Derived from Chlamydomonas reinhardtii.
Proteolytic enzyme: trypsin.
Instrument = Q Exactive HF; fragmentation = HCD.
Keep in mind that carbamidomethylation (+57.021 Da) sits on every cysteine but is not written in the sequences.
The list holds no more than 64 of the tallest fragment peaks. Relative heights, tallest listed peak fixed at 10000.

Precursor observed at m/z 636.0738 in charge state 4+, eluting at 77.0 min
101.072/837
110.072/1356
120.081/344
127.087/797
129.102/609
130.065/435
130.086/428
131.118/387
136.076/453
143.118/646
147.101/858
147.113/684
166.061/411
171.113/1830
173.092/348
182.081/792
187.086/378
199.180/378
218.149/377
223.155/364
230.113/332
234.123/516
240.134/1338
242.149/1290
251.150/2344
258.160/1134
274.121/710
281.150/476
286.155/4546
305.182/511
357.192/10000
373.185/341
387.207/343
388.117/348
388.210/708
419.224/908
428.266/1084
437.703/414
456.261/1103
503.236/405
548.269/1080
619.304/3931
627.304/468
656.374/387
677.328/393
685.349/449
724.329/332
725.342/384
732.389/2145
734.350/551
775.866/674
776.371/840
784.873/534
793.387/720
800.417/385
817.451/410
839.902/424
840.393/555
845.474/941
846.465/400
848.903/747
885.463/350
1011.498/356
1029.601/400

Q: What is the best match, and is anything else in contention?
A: LHHDLEEQIHTNTQLLAENSAK
Match confidence: 99%

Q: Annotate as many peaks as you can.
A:
| m/z | ion |
|---|---|
| 101.072 | immonium Q |
| 110.072 | immonium H |
| 129.102 | y1-H2O |
| 130.086 | y1-NH3 |
| 147.113 | y1 |
| 218.149 | y2 |
| 223.155 | a2 |
| 251.150 | b2 |
| 305.182 | y3 |
| 373.185 | b6++ |
| 388.210 | b3 |
| 419.224 | y4 |
| 437.703 | b7++ |
| 503.236 | b4 |
| 548.269 | y5 |
| 619.304 | y6 |
| 677.328 | b11++ |
| 725.342 | b12-H2O++ |
| 732.389 | y7 |
| 734.350 | b12++ |
| 775.866 | b13-H2O++ |
| 776.371 | b13-H2O++ M+1 |
| 784.873 | b13++ |
| 839.902 | b14-H2O++ |
| 840.393 | b14-NH3++ |
| 845.474 | y8 |
| 848.903 | b14++ |

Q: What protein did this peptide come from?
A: Cilia- and flagella-associated protein 58 central coiled coil domain-containing protein (CHLRE_13g584400v5, A8HUA7), residues 287 to 308.

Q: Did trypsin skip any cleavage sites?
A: None were missed.

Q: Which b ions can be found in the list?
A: b2, b3, b4, b6, b7, b11, b12, b13 and b14.

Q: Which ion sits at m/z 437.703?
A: That peak, m/z 437.703, is b7++: the first 7 residues (LHHDLEE), charge 2+.